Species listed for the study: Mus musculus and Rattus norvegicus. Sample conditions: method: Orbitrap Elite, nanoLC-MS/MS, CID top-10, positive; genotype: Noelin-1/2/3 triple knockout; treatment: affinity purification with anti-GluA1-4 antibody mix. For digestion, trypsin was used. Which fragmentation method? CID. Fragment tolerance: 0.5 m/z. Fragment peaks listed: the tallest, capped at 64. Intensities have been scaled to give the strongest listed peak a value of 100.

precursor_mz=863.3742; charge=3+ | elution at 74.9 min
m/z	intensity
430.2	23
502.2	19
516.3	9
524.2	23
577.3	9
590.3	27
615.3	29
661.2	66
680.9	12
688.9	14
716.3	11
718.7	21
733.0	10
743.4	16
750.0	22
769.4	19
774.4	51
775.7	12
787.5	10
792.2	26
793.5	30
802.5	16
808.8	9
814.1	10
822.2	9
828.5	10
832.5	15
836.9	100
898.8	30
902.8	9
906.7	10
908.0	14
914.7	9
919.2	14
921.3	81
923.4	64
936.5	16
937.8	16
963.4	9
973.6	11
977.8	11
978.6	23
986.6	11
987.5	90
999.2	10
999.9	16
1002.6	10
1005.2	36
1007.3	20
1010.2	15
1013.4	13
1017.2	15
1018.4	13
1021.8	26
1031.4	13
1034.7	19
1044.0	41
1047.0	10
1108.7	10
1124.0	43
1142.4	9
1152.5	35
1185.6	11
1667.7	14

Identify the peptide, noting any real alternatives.
(-17.03)-QVMC(+57.02)LQDFFGDDDIFIAC(+57.02)GPEK, very strong, 99%

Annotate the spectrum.
430.2 is y4, 502.2 is b4, 590.3 is y5, 615.3 is b5, 661.2 is y6, 718.7 is y13++, 743.4 is b6, 774.4 is y7, 792.2 is y14++, 898.8 is b15-H2O++, 908.0 is b15++, 921.3 is y8, 923.4 is y16++, 978.6 is y17-H2O++, 987.5 is y17++, 999.9 is b17++, 1044.0 is y18++, 1108.7 is b19++, 1124.0 is y19++, 1152.5 is b9, 1667.7 is b14

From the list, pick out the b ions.
b4, b5, b6, b9, b14, b15, b17 and b19.

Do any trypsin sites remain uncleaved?
No missed cleavages.

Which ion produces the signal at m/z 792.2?
m/z: 792.2 | Ion: y14++ | Description: the last 14 residues (FGDDDIFIACGPEK), charge 2+